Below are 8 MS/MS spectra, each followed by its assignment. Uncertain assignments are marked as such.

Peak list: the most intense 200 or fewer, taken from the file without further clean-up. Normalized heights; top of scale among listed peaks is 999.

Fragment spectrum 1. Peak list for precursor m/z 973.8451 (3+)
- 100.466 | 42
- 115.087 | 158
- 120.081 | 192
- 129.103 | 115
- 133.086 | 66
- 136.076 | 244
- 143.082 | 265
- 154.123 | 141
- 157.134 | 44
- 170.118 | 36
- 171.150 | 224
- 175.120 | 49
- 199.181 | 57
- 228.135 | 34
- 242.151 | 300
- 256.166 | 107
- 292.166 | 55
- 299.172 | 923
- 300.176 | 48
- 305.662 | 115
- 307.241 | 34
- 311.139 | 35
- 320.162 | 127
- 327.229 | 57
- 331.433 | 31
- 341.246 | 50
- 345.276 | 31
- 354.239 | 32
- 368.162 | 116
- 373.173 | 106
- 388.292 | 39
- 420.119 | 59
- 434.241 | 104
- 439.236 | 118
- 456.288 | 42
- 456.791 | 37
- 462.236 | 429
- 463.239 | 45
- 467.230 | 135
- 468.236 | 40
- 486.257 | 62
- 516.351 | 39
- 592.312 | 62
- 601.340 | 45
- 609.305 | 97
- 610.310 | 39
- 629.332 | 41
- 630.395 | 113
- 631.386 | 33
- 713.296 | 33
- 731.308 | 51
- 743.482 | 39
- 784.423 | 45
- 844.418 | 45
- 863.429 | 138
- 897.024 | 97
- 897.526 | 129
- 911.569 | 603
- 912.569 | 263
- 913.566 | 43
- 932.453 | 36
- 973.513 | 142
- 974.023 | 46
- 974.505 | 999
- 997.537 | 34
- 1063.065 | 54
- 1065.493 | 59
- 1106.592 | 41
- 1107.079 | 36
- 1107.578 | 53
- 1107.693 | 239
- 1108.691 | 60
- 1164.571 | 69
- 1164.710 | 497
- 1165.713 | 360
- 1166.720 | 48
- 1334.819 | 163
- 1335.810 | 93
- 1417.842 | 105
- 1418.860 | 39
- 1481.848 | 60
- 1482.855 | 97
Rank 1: [Carbamyl]-VVGYFVSGC[Carbamidomethyl]DPTIM[Oxidation]GIGPVPAINGALKK
Conf.: 90%
Alternatives: -
Peaks accounted for: {"115.087": "a(1)", "120.081": "imm. F", "129.103": "y(1)-H2O", "136.076": "imm. Y", "143.082": "b(1)", "228.135": "int IN", "242.151": "b(2)", "299.172": "b(3)", "300.176": "b(3) isotope", "311.139": "int YF", "320.162": "int VGY", "368.162": "int GYF", "388.292": "y(3)", "420.119": "int SGC[Carbamidomethyl]D", "434.241": "a(4)", "456.288": "y(9)++", "456.791": "y(9)++ isotope", "462.236": "b(4)", "463.239": "b(4) isotope", "467.230": "int VGYF", "468.236": "int VGYF isotope", "516.351": "y(5)", "609.305": "b(5)", "610.310": "b(5) isotope", "629.332": "int PTIM[Oxidation]GI", "630.395": "y(6)", "743.482": "y(7)", "897.024": "y(18)++", "897.526": "y(18)++ isotope", "911.569": "y(9)", "912.569": "y(9) isotope", "913.566": "y(9) 2nd isotope", "1063.065": "y(21)++", "1107.693": "y(11)", "1108.691": "y(11) isotope", "1164.710": "y(12)", "1165.713": "y(12) isotope", "1166.720": "y(12) 2nd isotope", "1334.819": "y(14)", "1481.848": "y(15)", "1482.855": "y(15) isotope"}

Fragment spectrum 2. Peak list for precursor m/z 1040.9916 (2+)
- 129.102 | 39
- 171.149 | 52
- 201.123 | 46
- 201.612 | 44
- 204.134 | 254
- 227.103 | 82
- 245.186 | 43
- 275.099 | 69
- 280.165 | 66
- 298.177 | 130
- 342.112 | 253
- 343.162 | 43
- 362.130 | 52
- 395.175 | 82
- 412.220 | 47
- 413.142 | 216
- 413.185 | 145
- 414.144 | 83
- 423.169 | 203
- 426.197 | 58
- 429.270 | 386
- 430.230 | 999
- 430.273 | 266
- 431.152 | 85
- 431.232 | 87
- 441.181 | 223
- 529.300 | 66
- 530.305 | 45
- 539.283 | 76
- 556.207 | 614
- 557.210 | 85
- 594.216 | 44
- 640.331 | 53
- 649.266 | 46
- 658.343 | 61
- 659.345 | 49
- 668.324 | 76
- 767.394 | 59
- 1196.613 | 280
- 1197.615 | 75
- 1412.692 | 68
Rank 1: C[Pyro-carbamidomethyl]PTVDIDTPDVNIEVPEGK
Conf.: 70%
Alternatives: -
Peaks accounted for: {"129.102": "y(1)-H2O", "201.123": "int TV", "204.134": "y(2)", "227.103": "int PE", "280.165": "int PTV-H2O", "298.177": "int PTV", "342.112": "b(3)", "412.220": "y(4)-H2O", "413.185": "a(4)", "423.169": "b(4)-H2O", "426.197": "int PDVN", "430.230": "y(4)", "431.232": "y(4) isotope", "441.181": "b(4)", "529.300": "y(5)", "530.305": "y(5) isotope", "539.283": "int PDVNI", "556.207": "b(5)", "557.210": "b(5) isotope", "640.331": "y(6)-H2O", "658.343": "y(6)", "659.345": "y(6) isotope", "668.324": "int PDVNIE", "1196.613": "y(11)", "1197.615": "y(11) isotope", "1412.692": "y(13)"}

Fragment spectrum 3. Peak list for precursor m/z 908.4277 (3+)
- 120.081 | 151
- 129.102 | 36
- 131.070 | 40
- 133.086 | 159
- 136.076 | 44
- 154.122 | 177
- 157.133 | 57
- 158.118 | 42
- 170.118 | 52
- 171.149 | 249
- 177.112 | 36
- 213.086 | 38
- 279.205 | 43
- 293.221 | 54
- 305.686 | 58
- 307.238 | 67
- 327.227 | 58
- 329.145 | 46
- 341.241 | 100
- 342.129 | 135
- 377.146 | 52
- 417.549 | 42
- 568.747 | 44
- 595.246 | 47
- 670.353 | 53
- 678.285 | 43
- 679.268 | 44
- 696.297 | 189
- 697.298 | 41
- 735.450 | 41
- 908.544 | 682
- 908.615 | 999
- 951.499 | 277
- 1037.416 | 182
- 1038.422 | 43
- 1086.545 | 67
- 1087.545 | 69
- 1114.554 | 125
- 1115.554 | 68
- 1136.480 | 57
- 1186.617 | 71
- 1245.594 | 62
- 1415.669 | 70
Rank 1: [Carbamyl]-HGEEVTPEDVLSAAMYPDVFAQFK
Conf.: 35%
Alternatives: -
Peaks accounted for: {"120.081": "imm. F", "129.102": "y(1)-H2O", "136.076": "imm. Y", "342.129": "int PED", "568.747": "b(10)++", "595.246": "b(5)", "678.285": "b(6)-H2O", "696.297": "b(6)", "697.298": "b(6) isotope", "951.499": "y(8)", "1037.416": "b(9)", "1038.422": "b(9) isotope", "1114.554": "y(9)", "1115.554": "y(9) isotope", "1136.480": "b(10)", "1245.594": "y(10)"}

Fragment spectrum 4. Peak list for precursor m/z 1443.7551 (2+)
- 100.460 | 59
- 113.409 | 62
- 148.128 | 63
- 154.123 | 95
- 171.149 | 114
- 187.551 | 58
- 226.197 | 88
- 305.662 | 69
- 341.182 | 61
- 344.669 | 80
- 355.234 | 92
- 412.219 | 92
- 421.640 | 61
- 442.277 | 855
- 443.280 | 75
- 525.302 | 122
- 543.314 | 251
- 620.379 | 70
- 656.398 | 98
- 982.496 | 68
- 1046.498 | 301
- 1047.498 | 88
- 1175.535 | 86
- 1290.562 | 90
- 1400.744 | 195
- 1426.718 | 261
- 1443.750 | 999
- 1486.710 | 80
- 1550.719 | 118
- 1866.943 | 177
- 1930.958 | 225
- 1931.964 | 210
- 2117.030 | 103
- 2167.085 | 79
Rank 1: LSTGIALIGEPAVIFLDEPSTGM[Oxidation]DPVAR via the M+1 peak
Conf.: 90%
Alternatives: -
Peaks accounted for: {"341.182": "b(4)-H2O", "355.234": "int GIAL", "442.277": "y(4)", "443.280": "y(4) isotope", "525.302": "b(6)-H2O", "543.314": "b(6)", "656.398": "b(7)", "982.496": "y(10)-CH4SO", "1046.498": "y(10)", "1047.498": "y(10) isotope", "1175.535": "y(11)", "1290.562": "y(12)", "1486.710": "y(14)-CH4SO", "1550.719": "y(14)", "1930.958": "y(18)", "1931.964": "y(18) isotope", "2117.030": "y(20)"}

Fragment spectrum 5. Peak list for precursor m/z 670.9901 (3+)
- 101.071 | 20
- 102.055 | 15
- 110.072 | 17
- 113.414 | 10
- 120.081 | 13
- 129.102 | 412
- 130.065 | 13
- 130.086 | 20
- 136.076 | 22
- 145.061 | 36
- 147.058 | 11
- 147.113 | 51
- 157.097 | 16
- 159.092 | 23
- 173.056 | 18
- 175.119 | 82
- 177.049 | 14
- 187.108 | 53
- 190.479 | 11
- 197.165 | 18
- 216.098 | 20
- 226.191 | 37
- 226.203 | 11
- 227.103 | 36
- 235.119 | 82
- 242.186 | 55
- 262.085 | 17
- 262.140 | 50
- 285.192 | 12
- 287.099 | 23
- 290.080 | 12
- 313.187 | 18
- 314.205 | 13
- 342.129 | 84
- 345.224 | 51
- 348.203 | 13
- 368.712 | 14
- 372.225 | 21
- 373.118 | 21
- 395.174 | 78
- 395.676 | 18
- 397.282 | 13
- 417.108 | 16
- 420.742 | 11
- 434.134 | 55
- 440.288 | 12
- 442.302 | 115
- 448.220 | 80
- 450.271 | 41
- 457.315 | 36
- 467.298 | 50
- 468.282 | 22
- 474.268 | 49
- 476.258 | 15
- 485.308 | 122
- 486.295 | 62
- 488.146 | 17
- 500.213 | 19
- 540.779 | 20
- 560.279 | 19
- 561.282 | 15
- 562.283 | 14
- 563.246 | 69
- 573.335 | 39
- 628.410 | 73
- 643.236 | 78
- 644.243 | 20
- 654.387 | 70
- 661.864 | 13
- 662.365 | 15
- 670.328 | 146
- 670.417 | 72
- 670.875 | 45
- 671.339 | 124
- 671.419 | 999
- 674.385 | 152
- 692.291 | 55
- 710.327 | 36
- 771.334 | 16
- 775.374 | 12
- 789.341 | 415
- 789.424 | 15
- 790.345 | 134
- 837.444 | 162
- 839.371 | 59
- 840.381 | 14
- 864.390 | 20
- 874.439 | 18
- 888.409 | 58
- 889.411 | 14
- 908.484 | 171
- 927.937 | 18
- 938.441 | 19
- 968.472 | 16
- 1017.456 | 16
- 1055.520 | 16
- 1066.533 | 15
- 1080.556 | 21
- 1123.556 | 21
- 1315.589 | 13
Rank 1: [Carbamyl]-IKPHLM[Oxidation]SQEVPEDWDK
Conf.: 65%
Alternatives: -
Peaks accounted for: {"101.071": "imm. Q", "102.055": "imm. E", "110.072": "imm. H", "129.102": "a(1)", "130.086": "y(1)-NH3", "147.113": "y(1)", "157.097": "b(1)", "159.092": "imm. W", "216.098": "y(3)-NH3++", "262.140": "y(2)", "285.192": "b(2)", "342.129": "int PED", "348.203": "int PHL", "395.174": "y(6)++", "395.676": "y(6)++ isotope", "448.220": "y(3)", "563.246": "y(4)", "643.236": "int PEDWD", "644.243": "int PEDWD isotope", "692.291": "y(5)", "710.327": "int PHLM[Oxidation]SQ", "771.334": "y(6)-H2O", "789.341": "y(6)", "790.345": "y(6) isotope", "888.409": "y(7)", "889.411": "y(7) isotope", "927.937": "y(15)++", "1017.456": "y(8)", "1123.556": "b(9)"}

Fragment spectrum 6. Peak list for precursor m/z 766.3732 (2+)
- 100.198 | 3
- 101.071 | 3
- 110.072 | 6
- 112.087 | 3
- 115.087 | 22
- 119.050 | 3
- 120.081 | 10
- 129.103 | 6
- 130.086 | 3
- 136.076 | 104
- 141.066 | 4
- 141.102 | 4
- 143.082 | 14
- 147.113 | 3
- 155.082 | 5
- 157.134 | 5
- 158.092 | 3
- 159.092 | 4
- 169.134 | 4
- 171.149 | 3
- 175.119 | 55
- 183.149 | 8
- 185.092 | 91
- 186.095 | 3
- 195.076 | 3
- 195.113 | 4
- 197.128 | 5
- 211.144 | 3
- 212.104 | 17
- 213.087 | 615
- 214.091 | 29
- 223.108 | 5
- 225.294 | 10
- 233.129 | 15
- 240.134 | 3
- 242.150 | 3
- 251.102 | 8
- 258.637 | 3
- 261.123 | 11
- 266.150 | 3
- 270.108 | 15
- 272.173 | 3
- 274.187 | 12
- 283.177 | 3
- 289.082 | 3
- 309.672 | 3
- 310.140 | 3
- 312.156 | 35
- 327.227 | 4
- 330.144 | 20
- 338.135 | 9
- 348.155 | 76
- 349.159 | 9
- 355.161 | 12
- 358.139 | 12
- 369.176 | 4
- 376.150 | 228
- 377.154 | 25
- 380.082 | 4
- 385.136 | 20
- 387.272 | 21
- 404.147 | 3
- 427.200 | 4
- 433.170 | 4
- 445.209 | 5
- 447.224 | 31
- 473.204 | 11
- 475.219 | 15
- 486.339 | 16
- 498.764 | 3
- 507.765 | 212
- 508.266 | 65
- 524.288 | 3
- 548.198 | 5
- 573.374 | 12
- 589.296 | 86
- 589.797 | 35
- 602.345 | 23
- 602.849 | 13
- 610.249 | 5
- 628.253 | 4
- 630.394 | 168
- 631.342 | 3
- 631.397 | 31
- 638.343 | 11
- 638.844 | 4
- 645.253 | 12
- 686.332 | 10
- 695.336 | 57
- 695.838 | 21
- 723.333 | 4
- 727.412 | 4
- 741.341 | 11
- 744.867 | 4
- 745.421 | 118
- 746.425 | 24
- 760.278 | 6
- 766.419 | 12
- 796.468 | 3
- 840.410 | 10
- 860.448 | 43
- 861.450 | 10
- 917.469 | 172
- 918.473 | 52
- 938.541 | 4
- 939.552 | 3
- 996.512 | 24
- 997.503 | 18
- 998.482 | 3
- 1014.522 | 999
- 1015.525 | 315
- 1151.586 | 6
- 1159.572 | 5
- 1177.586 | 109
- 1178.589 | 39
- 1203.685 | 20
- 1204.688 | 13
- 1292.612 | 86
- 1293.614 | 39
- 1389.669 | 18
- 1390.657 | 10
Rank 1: [Carbamyl]-VPDYPGDDGSVLVR
Conf.: 90%
Alternatives: -
Peaks accounted for: {"112.087": "imm. R-NH3", "115.087": "a(1)", "136.076": "imm. Y", "143.082": "b(1)", "155.082": "int PG", "158.092": "y(1)-NH3", "175.119": "y(1)", "185.092": "int PD-CO", "186.095": "int PD-CO isotope", "213.087": "int PD", "214.091": "int PD isotope", "233.129": "int YP-CO", "240.134": "b(2)", "261.123": "int YP", "270.108": "int PGD", "274.187": "y(2)", "355.161": "b(3)", "376.150": "int PDY", "377.154": "int PDY isotope", "385.136": "int PGDD", "387.272": "y(3)", "433.170": "int DYPG", "473.204": "int PDYP", "486.339": "y(4)", "498.764": "y(10)-H2O++", "507.765": "y(10)++", "508.266": "y(10)++ isotope", "573.374": "y(5)", "589.296": "y(11)++", "589.797": "y(11)++ isotope", "630.394": "y(6)", "631.397": "y(6) isotope", "645.253": "int PDYPGD", "686.332": "y(13)-H2O++", "695.336": "y(13)++", "695.838": "y(13)++ isotope", "727.412": "y(7)-H2O", "745.421": "y(7)", "746.425": "y(7) isotope", "860.448": "y(8)", "861.450": "y(8) isotope", "917.469": "y(9)", "918.473": "y(9) isotope", "996.512": "y(10)-H2O", "997.503": "y(10)-NH3", "1014.522": "y(10)", "1015.525": "y(10) isotope", "1159.572": "y(11)-H2O", "1177.586": "y(11)", "1178.589": "y(11) isotope", "1292.612": "y(12)", "1293.614": "y(12) isotope", "1389.669": "y(13)"}

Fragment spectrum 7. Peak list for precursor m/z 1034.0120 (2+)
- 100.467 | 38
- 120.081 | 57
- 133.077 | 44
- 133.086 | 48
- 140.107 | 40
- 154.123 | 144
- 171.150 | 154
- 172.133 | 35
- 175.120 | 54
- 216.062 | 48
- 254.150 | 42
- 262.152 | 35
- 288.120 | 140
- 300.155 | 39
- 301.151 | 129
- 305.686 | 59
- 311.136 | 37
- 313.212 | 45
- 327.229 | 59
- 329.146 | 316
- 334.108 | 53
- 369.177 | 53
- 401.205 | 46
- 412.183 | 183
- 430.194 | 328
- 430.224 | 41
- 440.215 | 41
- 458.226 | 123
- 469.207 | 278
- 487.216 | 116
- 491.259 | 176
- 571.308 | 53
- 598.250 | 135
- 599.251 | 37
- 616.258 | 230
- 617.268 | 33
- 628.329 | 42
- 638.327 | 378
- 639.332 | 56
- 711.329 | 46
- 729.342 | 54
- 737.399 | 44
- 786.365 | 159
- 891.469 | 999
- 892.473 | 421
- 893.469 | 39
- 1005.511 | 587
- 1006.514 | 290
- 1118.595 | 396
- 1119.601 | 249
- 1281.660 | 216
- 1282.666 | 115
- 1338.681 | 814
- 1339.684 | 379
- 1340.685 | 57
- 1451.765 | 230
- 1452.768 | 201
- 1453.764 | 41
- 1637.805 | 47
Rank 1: [Carbamyl]-DGLTGELGYLNPGVFTQSR
Conf.: 80%
Alternatives: -
Peaks accounted for: {"120.081": "imm. F", "175.120": "y(1)", "216.062": "b(2)", "254.150": "int PGV", "262.152": "y(2)", "288.120": "int TGE", "300.155": "int GEL", "301.151": "a(3)", "311.136": "b(3)-H2O", "329.146": "b(3)", "401.205": "int LTGE", "412.183": "b(4)-H2O", "430.194": "b(4)", "469.207": "b(5)-H2O", "487.216": "b(5)", "491.259": "y(4)", "598.250": "b(6)-H2O", "599.251": "b(6)-H2O isotope", "616.258": "b(6)", "617.268": "b(6) isotope", "638.327": "y(5)", "639.332": "y(5) isotope", "711.329": "b(7)-H2O", "729.342": "b(7)", "737.399": "y(6)", "786.365": "b(8)", "891.469": "y(8)", "892.473": "y(8) isotope", "893.469": "y(8) 2nd isotope", "1005.511": "y(9)", "1006.514": "y(9) isotope", "1118.595": "y(10)", "1119.601": "y(10) isotope", "1281.660": "y(11)", "1282.666": "y(11) isotope", "1338.681": "y(12)", "1339.684": "y(12) isotope", "1340.685": "y(12) 2nd isotope", "1451.765": "y(13)", "1452.768": "y(13) isotope", "1453.764": "y(13) 2nd isotope"}

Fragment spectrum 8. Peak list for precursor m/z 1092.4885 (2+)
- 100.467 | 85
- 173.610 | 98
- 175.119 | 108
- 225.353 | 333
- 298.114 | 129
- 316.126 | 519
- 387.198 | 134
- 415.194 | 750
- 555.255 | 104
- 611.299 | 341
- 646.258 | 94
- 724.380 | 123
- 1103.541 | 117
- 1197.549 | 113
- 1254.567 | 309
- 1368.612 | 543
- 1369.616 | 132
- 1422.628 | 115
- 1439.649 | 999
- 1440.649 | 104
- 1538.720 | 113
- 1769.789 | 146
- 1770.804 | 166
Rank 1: [Carbamyl]-GTNVC[Carbamidomethyl]AVANGGC[Carbamidomethyl]QQLC[Carbamidomethyl]LYR
Conf.: 85%
Alternatives: -
Peaks accounted for: {"175.119": "y(1)", "298.114": "b(3)-H2O", "316.126": "b(3)", "387.198": "a(4)", "415.194": "b(4)", "611.299": "y(4)", "646.258": "b(6)", "724.380": "y(5)", "1197.549": "y(9)", "1254.567": "y(10)", "1368.612": "y(11)", "1369.616": "y(11) isotope", "1422.628": "y(12)-NH3", "1439.649": "y(12)", "1440.649": "y(12) isotope", "1538.720": "y(13)", "1769.789": "y(15)", "1770.804": "y(15) isotope"}

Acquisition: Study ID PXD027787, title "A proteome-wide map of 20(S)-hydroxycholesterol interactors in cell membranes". The sample analysed here came from Mus musculus. Biotinylated probe pulldowns from NIH3T3 cell lysates; on-bead reduction, alkylation and trypsin digestion; C18 stage-tip desalting; TMT6/TMT10 labelling or label-free; Orbitrap Eclipse with real-time search and Q Exactive HF. Recorded for this sample: strain: NIH3T3; material: cell lysate; extract: biotinylated 20(S)-hydroxycholesterol probe pulldown. Proteins were digested with trypsin. Which fragmentation method? HCD.